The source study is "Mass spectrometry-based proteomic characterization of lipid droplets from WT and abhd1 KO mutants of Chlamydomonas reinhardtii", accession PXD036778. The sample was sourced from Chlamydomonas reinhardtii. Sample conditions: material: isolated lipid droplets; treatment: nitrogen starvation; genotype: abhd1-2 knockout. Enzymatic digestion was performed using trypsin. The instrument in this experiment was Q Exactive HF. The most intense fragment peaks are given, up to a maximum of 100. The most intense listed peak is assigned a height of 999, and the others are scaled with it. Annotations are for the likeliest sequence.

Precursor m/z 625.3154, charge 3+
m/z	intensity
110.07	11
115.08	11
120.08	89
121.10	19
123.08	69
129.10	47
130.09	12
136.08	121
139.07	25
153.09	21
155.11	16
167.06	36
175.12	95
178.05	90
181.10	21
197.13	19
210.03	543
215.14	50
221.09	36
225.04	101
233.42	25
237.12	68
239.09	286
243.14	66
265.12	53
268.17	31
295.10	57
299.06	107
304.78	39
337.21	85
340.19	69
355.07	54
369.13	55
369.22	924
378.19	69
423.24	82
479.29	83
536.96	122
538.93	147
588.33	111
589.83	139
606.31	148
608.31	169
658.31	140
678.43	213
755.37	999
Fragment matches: 175.12 is y(1), 369.22 is y(3), 658.31 is y(6), 755.37 is y(7), 378.19 is y(7)++, 243.14 is b(2), 215.14 is a(2), 197.13 is internal VP, 268.17 is internal AVP, 340.19 is internal PEL, 120.08 is imm. F, 136.08 is imm. Y
Proposed peptides:
* LEAVPELGYFPSSDPPR 0.90
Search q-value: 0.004
Organism: Chlamydomonas reinhardtii
Residues the ladder does not order: L1-E2, A3-F10, S12-D14